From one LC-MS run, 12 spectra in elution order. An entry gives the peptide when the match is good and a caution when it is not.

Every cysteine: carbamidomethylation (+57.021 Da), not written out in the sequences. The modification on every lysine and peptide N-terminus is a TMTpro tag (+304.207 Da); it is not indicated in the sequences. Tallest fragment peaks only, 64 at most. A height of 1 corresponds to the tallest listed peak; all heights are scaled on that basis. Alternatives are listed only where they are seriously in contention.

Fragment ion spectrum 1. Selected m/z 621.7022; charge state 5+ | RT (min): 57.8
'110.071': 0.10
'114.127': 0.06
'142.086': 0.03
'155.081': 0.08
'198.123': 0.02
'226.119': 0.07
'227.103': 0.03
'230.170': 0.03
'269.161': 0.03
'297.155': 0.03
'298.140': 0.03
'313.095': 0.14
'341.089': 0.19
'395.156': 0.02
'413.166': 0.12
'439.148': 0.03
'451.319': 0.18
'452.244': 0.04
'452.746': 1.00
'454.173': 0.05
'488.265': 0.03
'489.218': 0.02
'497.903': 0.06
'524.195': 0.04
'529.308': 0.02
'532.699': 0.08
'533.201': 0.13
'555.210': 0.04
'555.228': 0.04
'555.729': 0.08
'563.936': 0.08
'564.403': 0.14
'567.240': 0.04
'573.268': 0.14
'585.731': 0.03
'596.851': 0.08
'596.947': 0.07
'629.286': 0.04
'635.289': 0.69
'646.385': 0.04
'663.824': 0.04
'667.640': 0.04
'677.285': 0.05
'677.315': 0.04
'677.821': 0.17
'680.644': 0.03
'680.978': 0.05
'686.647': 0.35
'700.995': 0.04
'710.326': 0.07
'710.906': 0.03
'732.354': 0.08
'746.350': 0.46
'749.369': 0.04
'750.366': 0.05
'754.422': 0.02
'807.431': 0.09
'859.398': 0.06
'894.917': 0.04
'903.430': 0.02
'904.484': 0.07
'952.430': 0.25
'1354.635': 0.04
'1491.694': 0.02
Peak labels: y4^2 at 452.746, b13^3 at 635.289, b9^2 at 746.350, b15^3 at 686.647, b13^2 at 952.430, internal PY[+79.9663] at 341.089, y1 at 451.319, b8^2 at 677.821, b11^3 at 573.268, internal PY[+79.9663]-28 at 313.095, y2 at 564.403, internal PEAD at 413.166, Imm-H at 110.071, y3 at 807.431, internal PG at 155.081, internal PGA at 226.119, y4 at 904.484, b12^3 at 596.947, b16^3 at 710.326, b9^3 at 497.903, b11^2 at 859.398, internal PY[+79.9663]L at 454.173, b12^2 at 894.917, b14^3 at 667.640, b8 at 1354.635, y11-18^2 at 749.369, internal PEADPG at 567.240, y5^2 at 488.265, internal PGAA at 297.155, internal PEA at 298.140, internal PE at 227.103, b9 at 1491.694
Possible sequences:
* YCRPESQEHPEADPGAAPY[+79.9663]LK picked at isotope +1 [confident]

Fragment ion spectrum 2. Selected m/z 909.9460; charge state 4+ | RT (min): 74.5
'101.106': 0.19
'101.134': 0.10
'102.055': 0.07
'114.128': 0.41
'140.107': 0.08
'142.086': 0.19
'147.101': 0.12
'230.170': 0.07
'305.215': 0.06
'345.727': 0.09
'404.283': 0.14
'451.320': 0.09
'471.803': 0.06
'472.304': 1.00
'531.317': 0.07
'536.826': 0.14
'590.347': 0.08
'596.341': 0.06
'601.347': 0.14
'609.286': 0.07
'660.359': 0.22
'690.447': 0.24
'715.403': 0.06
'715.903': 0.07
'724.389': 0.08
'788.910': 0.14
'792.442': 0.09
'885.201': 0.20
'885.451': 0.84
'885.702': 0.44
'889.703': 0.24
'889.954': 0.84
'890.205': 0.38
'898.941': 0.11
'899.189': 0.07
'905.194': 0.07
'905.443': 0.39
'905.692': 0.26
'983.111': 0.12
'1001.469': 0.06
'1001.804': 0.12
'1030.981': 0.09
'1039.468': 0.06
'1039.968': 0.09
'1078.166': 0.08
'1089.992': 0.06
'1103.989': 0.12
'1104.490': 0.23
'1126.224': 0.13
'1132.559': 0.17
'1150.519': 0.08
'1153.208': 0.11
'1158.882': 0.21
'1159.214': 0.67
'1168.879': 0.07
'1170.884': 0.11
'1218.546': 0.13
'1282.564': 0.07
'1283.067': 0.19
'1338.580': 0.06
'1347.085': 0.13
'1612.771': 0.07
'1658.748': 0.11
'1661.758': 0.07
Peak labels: y6^2 at 472.304, p-98^4 iso1 at 885.451, p-98^4 iso2 at 885.702, p-17^4 at 905.443, p-17^4 iso1 at 905.692, y4 at 690.447, b15^2 iso1 at 1104.490, b9^2 at 660.359, p-98^4 at 885.201, b18^2 iso1 at 1283.067, y7^2 at 536.826, y8^2 at 601.347, b1 at 404.283, b11^2 at 788.910, b19^2 at 1347.085, y22^3 iso1 at 1001.804, b15^2 at 1103.989, b5 at 792.442, y1 at 451.320, y4^2 at 345.727, b14^2 iso1 at 1039.968, b10^2 at 724.389, y24^3 at 1078.166, y16-17^2 at 1150.519, Imm-E at 102.055, p-18^4 at 905.194, y10^2 iso1 at 715.903, b7^2 at 531.317, b18^2 at 1282.564, y10^2 at 715.403, intact tag at 305.215, y22^3 at 1001.469, b19-17^2 at 1338.580, b14^2 at 1039.468
Possible sequences:
* VTEGTIREEQEY[+79.9663]EEEVEEEPRPAAK picked at isotope +1 [confident]

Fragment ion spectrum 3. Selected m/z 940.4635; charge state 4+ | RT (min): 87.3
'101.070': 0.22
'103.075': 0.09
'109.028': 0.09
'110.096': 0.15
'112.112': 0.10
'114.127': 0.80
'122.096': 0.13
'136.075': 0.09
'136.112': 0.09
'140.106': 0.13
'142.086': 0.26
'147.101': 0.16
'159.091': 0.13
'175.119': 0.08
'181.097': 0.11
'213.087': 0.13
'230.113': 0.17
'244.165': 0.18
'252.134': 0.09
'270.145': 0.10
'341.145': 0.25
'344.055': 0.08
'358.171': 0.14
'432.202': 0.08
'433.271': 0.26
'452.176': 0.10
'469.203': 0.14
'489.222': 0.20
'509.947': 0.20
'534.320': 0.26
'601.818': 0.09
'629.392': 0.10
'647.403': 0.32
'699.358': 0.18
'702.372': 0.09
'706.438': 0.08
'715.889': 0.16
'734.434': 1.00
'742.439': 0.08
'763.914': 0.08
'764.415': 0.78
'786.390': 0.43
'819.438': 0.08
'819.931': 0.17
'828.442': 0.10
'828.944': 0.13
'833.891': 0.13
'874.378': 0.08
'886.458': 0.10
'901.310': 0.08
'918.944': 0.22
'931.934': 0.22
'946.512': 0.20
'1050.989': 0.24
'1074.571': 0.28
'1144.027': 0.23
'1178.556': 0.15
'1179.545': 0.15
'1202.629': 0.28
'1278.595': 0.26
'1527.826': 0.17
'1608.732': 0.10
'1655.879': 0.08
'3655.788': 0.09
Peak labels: b4 at 734.434, y11^2 at 764.415, y7 at 786.390, b3 at 647.403, b8 at 1202.629, b7 at 1074.571, b1 at 433.271, y19^2 at 1278.595, b2 at 534.320, internal PDQ at 341.145, y15^2 at 1050.989, y16^2 at 1144.027, Imm-Q at 101.070, b6 at 946.512, y4 at 489.222, y11^3 at 509.947, y6 at 699.358, y11 at 1527.826, y12-17^2 at 819.931, y10^2 at 715.889, y17^2 at 1179.545, internal PDQQ at 469.203, Imm-W at 159.091, internal PD at 213.087, y12^2 iso1 at 828.944, y12^2 at 828.442, b3-18 at 629.392, internal PTA at 270.145, Imm-Y at 136.075, internal PTA-18 at 252.134, a4 at 706.438, internal PPKD at 742.439, y12 at 1655.879, y12-18^2 at 819.438, y3 at 432.202, y1 at 175.119
Possible sequences:
* QTLSPDQQPTAWSY[+79.9663]DQPPKDSPLGPCR picked at isotope +1 [confident]

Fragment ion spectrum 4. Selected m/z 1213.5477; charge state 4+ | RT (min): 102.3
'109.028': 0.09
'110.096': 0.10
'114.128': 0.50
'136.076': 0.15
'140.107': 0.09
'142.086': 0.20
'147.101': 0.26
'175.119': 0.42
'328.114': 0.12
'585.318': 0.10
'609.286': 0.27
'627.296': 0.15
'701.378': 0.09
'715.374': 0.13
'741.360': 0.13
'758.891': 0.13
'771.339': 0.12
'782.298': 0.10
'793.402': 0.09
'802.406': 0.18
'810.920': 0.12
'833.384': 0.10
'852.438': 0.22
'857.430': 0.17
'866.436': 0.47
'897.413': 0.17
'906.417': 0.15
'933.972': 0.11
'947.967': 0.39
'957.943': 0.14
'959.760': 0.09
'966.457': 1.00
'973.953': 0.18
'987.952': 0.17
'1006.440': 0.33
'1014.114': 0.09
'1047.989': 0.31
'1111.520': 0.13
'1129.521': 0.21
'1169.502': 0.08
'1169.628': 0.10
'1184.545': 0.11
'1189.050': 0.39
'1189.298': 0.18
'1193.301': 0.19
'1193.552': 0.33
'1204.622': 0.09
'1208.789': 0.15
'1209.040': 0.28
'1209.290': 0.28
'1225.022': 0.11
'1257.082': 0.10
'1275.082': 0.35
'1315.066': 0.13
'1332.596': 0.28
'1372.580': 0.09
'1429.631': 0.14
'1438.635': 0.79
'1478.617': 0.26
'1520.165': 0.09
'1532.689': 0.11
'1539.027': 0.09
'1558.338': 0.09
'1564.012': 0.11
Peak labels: y17^2 at 966.457, b12^2 at 866.436, y1 at 175.119, b13^2 at 947.967, y18^2 at 1047.989, p-17^4 at 1209.040, p-17^4 iso1 at 1209.290, y24^2 at 1478.617, b11^2 at 802.406, b12-18^2 at 857.430, Imm-Y at 136.076, p-18^4 at 1208.789, y17-17^2 at 957.943, y21^2 at 1315.066, b9^2 at 715.374, b16^2 at 1111.520, b10^2 at 758.891, internal PDD at 328.114, y20-17^2 at 1225.022, b17-17^2 at 1184.545, b7 at 1169.628, b18^2 at 1257.082, b7^2 at 585.318, y22^2 at 1372.580, b11-18^2 at 793.402, y19^2 at 1169.502
Possible sequences:
* RVPEYYGPYSSQYPDDYQY[+79.9663]YPPGVRPESICSMPAYDR picked at isotope +1 [unlikely]
* RVPEYYGPYSSQYPDDYQYY[+79.9663]PPGVRPESICSMPAYDR picked at isotope +1 [unlikely]
* RVPEYYGPYSSQYPDDYQYYPPGVRPESICSMPAY[+79.9663]DR picked at isotope +1 [unlikely]
* RVPEYYGPYSSQYPDDY[+79.9663]QYYPPGVRPESICSMPAYDR picked at isotope +1 [unlikely]

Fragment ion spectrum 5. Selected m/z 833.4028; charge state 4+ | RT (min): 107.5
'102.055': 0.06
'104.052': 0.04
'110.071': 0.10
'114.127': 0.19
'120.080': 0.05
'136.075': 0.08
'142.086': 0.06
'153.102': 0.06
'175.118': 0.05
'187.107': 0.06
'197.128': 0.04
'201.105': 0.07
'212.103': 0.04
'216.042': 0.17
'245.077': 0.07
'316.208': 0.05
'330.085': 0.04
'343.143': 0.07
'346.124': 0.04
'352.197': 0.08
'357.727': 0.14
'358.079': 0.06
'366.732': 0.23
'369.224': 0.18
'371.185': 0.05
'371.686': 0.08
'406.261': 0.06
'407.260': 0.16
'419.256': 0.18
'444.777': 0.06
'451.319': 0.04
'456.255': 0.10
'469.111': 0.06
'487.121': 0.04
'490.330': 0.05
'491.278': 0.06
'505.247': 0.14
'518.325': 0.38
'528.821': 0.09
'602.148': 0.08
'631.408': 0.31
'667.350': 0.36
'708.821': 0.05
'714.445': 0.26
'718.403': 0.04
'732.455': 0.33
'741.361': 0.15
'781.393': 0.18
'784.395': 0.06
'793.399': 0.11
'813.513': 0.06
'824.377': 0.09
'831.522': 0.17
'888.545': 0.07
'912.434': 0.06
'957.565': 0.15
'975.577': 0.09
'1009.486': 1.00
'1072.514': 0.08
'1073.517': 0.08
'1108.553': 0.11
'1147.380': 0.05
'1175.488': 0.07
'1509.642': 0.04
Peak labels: y9 at 1009.486, b2 at 518.325, y6 at 667.350, b4 at 732.455, b3 at 631.408, b4-18 at 714.445, b1 at 419.256, y3 at 369.224, y7 at 781.393, b5 at 831.522, Imm-Y(ph) at 216.042, b7-18 at 957.565, y9^2 at 505.247, y10 at 1108.553, y4 at 456.255, b7 at 975.577, Imm-Y at 136.075, internal DENY[+79.9663] at 602.148, y3-17 at 352.197, internal PMN at 343.143, b6 at 888.545, internal DE at 245.077, b5-18 at 813.513, internal ENY[+79.9663]-18 at 469.111, internal SV at 187.107, y8 at 912.434, Imm-E at 102.055, internal NY[+79.9663] at 358.079, y1 at 175.118, a2 at 490.330, internal SEE at 346.124, internal ENY[+79.9663] at 487.121, internal VP at 197.128, internal NP at 212.103, Imm-M at 104.052, internal NY[+79.9663]-28 at 330.085
Possible sequences:
* NVLTVGSVSSEELDENY[+79.9663]VPMNPNSPPR picked at isotope +2 [possible]
* NVLTVGSVS[+79.9663]SEELDENYVPMNPNSPPR picked at isotope +2 [unlikely]
* NVLTVGSVSS[+79.9663]EELDENYVPMNPNSPPR picked at isotope +2 [unlikely]
* NVLTVGS[+79.9663]VSSEELDENYVPMNPNSPPR picked at isotope +2 [unlikely]

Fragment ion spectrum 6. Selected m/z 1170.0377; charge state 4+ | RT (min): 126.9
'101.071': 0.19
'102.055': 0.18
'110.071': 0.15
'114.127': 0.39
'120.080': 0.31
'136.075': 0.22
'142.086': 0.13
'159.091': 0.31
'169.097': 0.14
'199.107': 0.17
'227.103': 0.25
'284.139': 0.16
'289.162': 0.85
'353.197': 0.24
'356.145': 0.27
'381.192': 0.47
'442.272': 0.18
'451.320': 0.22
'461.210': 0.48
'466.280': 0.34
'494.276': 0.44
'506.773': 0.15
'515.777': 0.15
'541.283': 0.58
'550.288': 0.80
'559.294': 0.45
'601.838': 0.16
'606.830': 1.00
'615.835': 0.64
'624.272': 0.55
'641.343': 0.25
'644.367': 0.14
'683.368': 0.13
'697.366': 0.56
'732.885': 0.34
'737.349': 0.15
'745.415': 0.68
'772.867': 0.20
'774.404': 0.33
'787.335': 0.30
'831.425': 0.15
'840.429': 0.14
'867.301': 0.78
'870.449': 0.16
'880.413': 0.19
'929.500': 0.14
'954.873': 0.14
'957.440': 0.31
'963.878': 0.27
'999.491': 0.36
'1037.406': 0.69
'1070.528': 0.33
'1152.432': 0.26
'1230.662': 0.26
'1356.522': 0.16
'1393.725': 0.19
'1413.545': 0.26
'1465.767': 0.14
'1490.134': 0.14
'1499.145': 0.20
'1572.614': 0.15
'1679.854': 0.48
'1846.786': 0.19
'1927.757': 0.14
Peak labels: b9-18^2 at 606.830, y2 at 289.162, b8-18^2 at 550.288, y6 at 867.301, y8 at 1037.406, b4 at 745.415, b9^2 at 615.835, b10^2 at 697.366, y5 at 624.272, y4 at 461.210, b13 at 1679.854, internal PPW at 381.192, b8^2 at 559.294, internal PPWI at 494.276, b11^2 at 732.885, b12-18^2 at 774.404, Imm-W at 159.091, Imm-F at 120.080, y17^2 at 963.878, internal PEE at 356.145, b9 at 1230.662, y12 at 1413.545, y9 at 1152.432, internal PPWIF at 641.343, internal PE at 227.103, Imm-Y at 136.075, b10 at 1393.725, Imm-Q at 101.071, Imm-E at 102.055, b1 at 442.272, internal TP at 199.107, internal PW at 284.139, y11 at 1356.522, b7-18^2 at 506.773, b13-18^2 at 831.425, b7^2 at 515.777, Imm-H at 110.071, b3 at 644.367, b13^2 at 840.429, y26-17^2 at 1490.134, y17-18^2 at 954.873, b6 at 929.500, internal AP at 169.097
Possible sequences:
* HTTTPSTSLYATNPPWIFTQEAPEEGTGGFDGIY[+79.9663]YGDNR picked at isotope +2 [probable]
* HTTTPSTSLYATNPPWIFTQEAPEEGTGGFDGIYY[+79.9663]GDNR picked at isotope +2 [unlikely]

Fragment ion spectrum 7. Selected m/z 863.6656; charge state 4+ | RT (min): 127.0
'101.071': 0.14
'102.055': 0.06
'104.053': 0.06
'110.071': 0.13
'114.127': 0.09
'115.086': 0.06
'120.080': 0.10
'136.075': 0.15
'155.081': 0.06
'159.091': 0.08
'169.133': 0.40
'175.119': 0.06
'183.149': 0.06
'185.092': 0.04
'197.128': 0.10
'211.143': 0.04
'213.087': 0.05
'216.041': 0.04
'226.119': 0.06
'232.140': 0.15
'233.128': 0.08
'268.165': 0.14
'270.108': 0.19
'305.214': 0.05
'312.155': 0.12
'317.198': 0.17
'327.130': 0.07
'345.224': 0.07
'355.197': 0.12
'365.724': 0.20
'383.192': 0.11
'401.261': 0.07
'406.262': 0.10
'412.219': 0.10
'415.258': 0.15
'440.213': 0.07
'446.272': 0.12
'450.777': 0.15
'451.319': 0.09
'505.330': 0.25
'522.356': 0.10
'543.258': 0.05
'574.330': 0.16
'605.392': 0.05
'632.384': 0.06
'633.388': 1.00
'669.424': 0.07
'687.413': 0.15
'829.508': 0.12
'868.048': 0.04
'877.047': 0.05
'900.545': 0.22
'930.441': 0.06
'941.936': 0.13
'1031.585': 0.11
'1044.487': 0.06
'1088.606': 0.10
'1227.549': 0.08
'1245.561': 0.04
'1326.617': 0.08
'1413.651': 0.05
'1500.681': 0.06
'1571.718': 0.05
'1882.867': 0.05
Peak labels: b3 at 633.388, internal PV-28 at 169.133, b2 at 505.330, b6 at 900.545, internal GPD at 270.108, y5 at 574.330, y2 at 232.140, y6 at 687.413, Imm-Y at 136.075, Imm-Q at 101.071, internal PVA at 268.165, y17-98^2 at 941.936, y4 at 446.272, b5 at 829.508, internal PVD at 312.155, internal PDGL at 383.192, b7 at 1031.585, internal PV at 197.128, b8 at 1088.606, b1 at 406.262, y10-98 at 1227.549, y11-98 at 1326.617, internal GPDG at 327.130, y3 at 345.224, y1 at 175.119, internal GP at 155.081, y7 at 930.441, internal QP at 226.119, y13-98 at 1500.681, Imm-M at 104.053, y8 at 1044.487, internal LP-28 at 183.149, y17-98 at 1882.867, internal PD at 213.087, intact tag at 305.214, y12-98 at 1413.651, a3 at 605.392, y14-98 at 1571.718, internal PD-28 at 185.092, internal LP at 211.143, Imm-Y(ph) at 216.041
Possible sequences:
* TVQPVAMGPDGLPVDASSVS[+79.9663]NNY[+79.9663]IQTLGR picked at isotope +1 [probable]

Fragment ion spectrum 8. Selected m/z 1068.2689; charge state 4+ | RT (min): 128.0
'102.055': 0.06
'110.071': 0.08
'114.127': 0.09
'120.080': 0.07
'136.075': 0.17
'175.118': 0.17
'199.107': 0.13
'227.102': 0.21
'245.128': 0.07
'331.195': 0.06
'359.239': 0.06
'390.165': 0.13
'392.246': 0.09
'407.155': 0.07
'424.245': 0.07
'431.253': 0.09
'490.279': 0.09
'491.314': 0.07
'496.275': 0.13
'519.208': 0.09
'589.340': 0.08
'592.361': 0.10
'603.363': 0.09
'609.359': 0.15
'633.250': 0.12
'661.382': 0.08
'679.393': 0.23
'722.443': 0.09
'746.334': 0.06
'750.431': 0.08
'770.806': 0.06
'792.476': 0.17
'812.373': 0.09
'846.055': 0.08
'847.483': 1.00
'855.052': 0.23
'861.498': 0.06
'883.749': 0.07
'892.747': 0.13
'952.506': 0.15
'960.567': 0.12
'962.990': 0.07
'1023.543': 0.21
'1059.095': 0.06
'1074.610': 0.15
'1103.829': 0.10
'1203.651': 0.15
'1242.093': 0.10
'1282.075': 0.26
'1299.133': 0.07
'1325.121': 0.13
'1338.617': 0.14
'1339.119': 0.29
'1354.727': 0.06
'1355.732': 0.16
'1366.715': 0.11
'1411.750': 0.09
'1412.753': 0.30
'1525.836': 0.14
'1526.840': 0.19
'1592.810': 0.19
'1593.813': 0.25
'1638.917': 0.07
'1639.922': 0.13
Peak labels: y7 at 847.483, b19^2 iso1 at 1339.119, b18^2 at 1282.075, y13 iso1 at 1593.813, b18^3 at 855.052, b4 at 679.393, internal PE at 227.102, b7 at 1023.543, y13 at 1592.810, Imm-Y at 136.075, y1 at 175.118, b5 at 792.476, y9 at 1074.610, b6 at 952.506, y10 at 1203.651, b19^2 at 1338.617, internal PE-28 at 199.107, b19^3 at 892.747, internal PEY at 390.165, internal PEYEN at 633.250, y8 at 960.567, y11 at 1366.715, b3 at 592.361, b1 at 392.246, y5 at 603.363, internal PEYE at 519.208, y4 at 490.279, b4-18 at 661.382, Imm-H at 110.071, y6 at 750.431, b2 at 491.314, b14^2 at 962.990, internal PF at 245.128, internal YEN at 407.155, y7^2 at 424.245, Imm-F at 120.080, internal PEYENI at 746.334, y3 at 359.239, Imm-E at 102.055
Possible sequences:
* SVTSLCAPEYENIRHY[+79.9663]EEIPEYENLPFIMAIR picked at isotope +2 [likely]
* SVTSLCAPEY[+79.9663]ENIRHYEEIPEYENLPFIMAIR picked at isotope +2 [unlikely]

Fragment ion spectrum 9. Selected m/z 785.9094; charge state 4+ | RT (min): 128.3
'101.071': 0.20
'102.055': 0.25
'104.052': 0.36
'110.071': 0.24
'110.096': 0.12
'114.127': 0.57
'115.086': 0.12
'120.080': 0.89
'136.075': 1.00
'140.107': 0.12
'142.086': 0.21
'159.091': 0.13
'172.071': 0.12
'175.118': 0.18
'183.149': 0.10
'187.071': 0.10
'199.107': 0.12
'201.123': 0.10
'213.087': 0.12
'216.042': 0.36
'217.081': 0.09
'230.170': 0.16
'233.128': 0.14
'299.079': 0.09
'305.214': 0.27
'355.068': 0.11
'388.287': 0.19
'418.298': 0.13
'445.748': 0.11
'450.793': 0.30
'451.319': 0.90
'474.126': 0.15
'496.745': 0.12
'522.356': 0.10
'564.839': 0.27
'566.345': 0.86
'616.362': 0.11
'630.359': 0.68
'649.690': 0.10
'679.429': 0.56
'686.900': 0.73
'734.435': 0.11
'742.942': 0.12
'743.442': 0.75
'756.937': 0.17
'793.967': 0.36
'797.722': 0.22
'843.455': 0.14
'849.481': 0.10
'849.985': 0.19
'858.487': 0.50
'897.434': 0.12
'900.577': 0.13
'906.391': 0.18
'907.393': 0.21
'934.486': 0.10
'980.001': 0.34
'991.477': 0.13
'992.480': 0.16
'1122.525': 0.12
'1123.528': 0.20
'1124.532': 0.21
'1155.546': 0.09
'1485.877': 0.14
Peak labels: Imm-Y at 136.075, y1 at 451.319, y2 at 566.345, b7^2 at 743.442, b6^2 at 686.900, b5^2 at 630.359, y3 at 679.429, b9^2 at 858.487, Imm-Y(ph) at 216.042, b8^2 at 793.967, Imm-M at 104.052, b10^2 at 980.001, b2^2 at 450.793, intact tag at 305.214, b4^2 at 564.839, Imm-E at 102.055, b9-18^2 iso1 at 849.985, internal TEY[+79.9663] at 474.126, b7 at 1485.877, b2 at 900.577, internal NG at 172.071, b7-18^2 at 734.435, b9-18^2 at 849.481
Possible sequences:
* YKPMMIITEY[+79.9663]MENGALDK picked at isotope +1 [confident]

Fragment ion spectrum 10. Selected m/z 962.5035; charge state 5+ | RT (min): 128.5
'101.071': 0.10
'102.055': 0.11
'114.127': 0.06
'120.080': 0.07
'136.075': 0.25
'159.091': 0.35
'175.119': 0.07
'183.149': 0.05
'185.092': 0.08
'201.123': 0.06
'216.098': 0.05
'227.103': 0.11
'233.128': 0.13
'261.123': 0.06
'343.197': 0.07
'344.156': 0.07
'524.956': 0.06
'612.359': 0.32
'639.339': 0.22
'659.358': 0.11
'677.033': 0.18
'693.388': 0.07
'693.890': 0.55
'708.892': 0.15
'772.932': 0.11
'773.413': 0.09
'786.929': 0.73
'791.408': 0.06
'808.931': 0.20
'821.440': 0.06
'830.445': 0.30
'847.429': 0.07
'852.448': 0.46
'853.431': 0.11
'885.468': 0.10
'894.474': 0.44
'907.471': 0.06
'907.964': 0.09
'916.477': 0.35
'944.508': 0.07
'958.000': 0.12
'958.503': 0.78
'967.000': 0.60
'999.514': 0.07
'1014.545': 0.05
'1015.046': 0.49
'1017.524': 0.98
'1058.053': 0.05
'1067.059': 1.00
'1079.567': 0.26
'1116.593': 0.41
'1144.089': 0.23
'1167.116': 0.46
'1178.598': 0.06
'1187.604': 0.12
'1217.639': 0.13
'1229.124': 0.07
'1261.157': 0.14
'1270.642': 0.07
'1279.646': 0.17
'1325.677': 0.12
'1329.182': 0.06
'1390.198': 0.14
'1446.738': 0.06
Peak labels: y20^2 at 1067.059, y19^2 at 1017.524, b10^2 at 958.503, b7^2 at 786.929, y18^2 at 967.000, b6^2 at 693.890, b11^2 at 1015.046, y22^2 at 1167.116, y16^2 at 852.448, b9^2 at 894.474, y21^2 at 1116.593, y17^2 at 916.477, Imm-W at 159.091, b5^2 at 612.359, b8^2 at 830.445, b12^2 at 1079.567, Imm-Y at 136.075, b13^2 at 1144.089, y15^2 at 808.931, b16-18^2 at 1279.646, y13^2 at 708.892, y26^2 at 1390.198, y24^2 at 1261.157, y23^2 at 1217.639, y25^2 at 1325.677, y18-18^2 at 958.000, b14^2 at 1187.604, Imm-E at 102.055, y12^2 at 659.358, b9-18^2 at 885.468, Imm-Q at 101.071, y14^2 at 773.413, y17-17^2 at 907.964, internal SQQ at 344.156, y1 at 175.119, b15-18^2 at 1229.124, b17-18^2 at 1329.182, b4 at 791.408, b14-18^2 at 1178.598, internal TV at 201.123, y27^2 at 1446.738, b8-18^2 at 821.440, y17-18^2 at 907.471, internal SQ at 216.098, y20-18^2 at 1058.053
Possible sequences:
* EELDKYWSQQIEESTTVVTTQSAEVGAAETTLTELRR picked at isotope +1 [confident]

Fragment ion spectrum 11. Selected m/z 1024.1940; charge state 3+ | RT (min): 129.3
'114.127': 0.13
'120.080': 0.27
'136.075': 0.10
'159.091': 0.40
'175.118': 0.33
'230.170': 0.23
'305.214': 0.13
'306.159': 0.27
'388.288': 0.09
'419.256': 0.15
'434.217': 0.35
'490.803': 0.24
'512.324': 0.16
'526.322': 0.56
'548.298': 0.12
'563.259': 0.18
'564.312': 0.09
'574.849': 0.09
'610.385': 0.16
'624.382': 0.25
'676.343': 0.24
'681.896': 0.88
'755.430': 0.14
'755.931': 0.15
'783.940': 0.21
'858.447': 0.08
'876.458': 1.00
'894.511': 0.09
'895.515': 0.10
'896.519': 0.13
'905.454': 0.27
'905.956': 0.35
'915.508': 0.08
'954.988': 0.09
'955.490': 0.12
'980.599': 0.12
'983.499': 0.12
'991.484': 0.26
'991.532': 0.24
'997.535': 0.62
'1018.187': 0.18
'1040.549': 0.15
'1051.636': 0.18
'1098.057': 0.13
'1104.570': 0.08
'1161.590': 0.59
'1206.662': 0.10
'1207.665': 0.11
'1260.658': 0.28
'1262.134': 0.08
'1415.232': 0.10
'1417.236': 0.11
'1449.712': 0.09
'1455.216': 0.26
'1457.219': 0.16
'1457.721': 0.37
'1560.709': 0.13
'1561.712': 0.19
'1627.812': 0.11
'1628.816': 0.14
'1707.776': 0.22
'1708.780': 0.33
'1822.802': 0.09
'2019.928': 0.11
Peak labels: y7 at 876.458, b7^2 at 681.896, y10 at 1161.590, b4^2 at 526.322, b10^2 iso1 at 905.956, y3 at 434.217, y14 iso1 at 1708.780, y1 at 175.118, y11 at 1260.658, b10^2 at 905.454, y2 at 306.159, Imm-F at 120.080, y8 at 991.484, b6^2 at 624.382, b3^2 at 490.803, y5 at 676.343, y14 at 1707.776, b9^2 at 783.940, y13 iso1 at 1561.712, y4 at 563.259, p-17^3 at 1018.187, b4 at 1051.636, b8^2 iso1 at 755.931, b1 at 419.256, b8^2 at 755.430, intact tag at 305.214, y13 at 1560.709, b2 at 548.298, b11^2 iso1 at 955.490, b3 at 980.599, b12^2 at 983.499, Imm-Y at 136.075, y15 at 1822.802, b11^2 at 954.988, b5^2 at 574.849, y7-18 at 858.447, y9 at 1104.570
Possible sequences:
* NEKAPVDFGY[+79.9663]VGIDSILEQMR picked at isotope +1 [confident]

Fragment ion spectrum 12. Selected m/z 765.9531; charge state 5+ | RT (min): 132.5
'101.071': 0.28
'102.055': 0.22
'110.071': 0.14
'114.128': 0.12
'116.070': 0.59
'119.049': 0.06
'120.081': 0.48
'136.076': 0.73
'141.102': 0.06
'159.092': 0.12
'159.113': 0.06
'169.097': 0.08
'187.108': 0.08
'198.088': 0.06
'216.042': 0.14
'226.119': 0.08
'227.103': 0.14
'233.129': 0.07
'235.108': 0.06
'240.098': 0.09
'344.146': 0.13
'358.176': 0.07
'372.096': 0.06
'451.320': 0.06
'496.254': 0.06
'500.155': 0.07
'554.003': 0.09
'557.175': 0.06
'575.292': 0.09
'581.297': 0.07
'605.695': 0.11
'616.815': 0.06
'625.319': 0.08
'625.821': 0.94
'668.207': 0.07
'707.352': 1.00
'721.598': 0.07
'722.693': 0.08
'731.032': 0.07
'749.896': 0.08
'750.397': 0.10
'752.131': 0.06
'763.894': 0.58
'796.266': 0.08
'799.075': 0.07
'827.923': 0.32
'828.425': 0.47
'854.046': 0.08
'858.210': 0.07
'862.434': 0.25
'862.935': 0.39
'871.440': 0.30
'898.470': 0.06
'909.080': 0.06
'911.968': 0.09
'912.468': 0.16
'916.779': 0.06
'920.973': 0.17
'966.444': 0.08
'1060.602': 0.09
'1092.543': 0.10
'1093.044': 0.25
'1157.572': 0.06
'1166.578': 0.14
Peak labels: b9^2 at 707.352, b8^2 at 625.821, Imm-Y at 136.076, y1 at 116.070, b10^2 at 763.894, Imm-F at 120.081, b11^2 iso1 at 828.425, b12-18^2 iso1 at 862.935, b11^2 at 827.923, b12^2 at 871.440, Imm-Q at 101.071, b16^2 iso1 at 1093.044, b12-18^2 at 862.434, Imm-E at 102.055, b13^2 at 920.973, b13-17^2 at 912.468, Imm-Y(ph) at 216.042, y2-17 at 227.103, internal LDD at 344.146, b16^2 at 1092.543, b13-18^2 at 911.968, internal SV-18 at 169.097, internal SV at 187.108, y2-18 at 226.119, internal QY[+79.9663]Q at 500.155, internal SV-28 at 159.113, internal GQY[+79.9663]Q at 557.175, b8-18^2 at 616.815, internal QY[+79.9663] at 372.096, b17-17^2 at 1157.572
Possible sequences:
* AEERPTFDYLQSVLDDFYTATEGQY[+79.9663]QQQP picked at isotope +2 [possible]
* AEERPTFDYLQSVLDDFY[+79.9663]TATEGQYQQQP picked at isotope +2 [possible]

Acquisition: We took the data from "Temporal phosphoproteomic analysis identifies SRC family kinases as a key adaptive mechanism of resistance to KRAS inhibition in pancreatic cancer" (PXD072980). Biological source: Homo sapiens. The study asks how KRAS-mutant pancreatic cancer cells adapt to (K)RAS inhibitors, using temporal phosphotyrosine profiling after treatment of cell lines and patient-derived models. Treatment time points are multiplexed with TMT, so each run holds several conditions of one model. Experimental condition: strain: Panc 04.03; material: pancreatic cancer cells. Proteins were proteolysed with trypsin. Data were collected with HCD fragmentation on Orbitrap Exploris 480.